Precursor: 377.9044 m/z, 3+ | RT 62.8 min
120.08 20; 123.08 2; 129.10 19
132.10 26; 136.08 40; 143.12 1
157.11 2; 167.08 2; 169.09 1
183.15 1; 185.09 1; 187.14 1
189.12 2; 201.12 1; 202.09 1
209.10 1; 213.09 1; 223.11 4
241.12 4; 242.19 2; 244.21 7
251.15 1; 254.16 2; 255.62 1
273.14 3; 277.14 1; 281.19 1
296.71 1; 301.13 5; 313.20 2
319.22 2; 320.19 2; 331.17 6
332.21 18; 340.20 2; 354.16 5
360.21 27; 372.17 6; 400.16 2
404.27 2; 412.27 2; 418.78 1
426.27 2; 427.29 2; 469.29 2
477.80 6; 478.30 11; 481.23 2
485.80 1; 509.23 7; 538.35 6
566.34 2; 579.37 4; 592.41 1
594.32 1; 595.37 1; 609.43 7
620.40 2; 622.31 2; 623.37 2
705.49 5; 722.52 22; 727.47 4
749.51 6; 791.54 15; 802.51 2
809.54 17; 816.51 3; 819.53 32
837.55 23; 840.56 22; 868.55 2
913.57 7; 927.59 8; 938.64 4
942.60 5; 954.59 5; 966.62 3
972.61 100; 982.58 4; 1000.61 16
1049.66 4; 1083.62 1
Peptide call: RPRKVISYL, probability 0.99
Modifications: none | Molecular formula: C52H90N16O12 | Monoisotopic mass: 1130.6924 Da | Mass error: -0.9 ppm | Matched intensity: 40% | Bond coverage: 4 of 8 | From protein: PMS1 protein homolog 1 (PMS1, P54277) | Order not fixed by the main ion series: R1-P2, R3-V5, I6-S7
Fragment assignments: y1 = 132.10, b2 = 254.16, b5++ = 319.22, b7 = 837.55, b8 = 1000.61, b5-NH3 = 620.40, b7-H2O = 819.53, a8 = 972.61, imm(Y) = 136.08

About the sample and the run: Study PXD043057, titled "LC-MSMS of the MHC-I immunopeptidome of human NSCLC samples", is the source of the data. Sample species: Homo sapiens. Sample details: material: lung tumor tissue; clinical group: non-small cell lung carcinoma; extract: MHC class I immunoprecipitation (W6/32), eluted peptides. No enzymatic digestion preceded the measurement of these peptides. Measurements were performed with orbitrap as the instrument.